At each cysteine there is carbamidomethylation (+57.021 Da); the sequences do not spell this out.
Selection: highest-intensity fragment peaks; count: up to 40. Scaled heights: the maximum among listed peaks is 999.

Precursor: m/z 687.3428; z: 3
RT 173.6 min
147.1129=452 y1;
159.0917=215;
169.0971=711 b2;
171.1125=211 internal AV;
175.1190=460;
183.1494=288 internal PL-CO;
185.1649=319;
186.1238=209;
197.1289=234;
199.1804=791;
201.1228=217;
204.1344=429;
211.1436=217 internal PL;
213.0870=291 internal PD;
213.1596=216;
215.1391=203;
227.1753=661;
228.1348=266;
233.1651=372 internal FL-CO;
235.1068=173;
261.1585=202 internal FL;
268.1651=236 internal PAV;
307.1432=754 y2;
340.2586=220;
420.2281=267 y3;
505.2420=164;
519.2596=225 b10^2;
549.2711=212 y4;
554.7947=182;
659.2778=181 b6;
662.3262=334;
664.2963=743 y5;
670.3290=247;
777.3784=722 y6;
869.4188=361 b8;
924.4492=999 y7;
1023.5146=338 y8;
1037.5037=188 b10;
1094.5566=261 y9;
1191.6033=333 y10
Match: APDCSKPLPAVFLDEICK [0.99]
Mods: only the fixed ones; Precursor mass error: -2.6 ppm; Observed mass: 2059.007 Da; Termini: one end was not made by the enzyme

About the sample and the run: The biological source of the sample is Taeniopygia guttata. Gonads dounced in RIPA buffer, 150 µg protein run on NuPAGE gel, 4 molecular-weight fractions per sample, in-gel trypsin digestion, StageTip desalting; EASY-nLC 1200 C18 215-min gradient, Q Exactive HF Top20 DDA, MaxQuant LFQ. Recorded for this sample: run type: fraction series; extract: RIPA buffer protein extract, SDS-PAGE in-gel tryptic digest. Proteolytic enzyme: trypsin. Fragment ions were generated by HCD.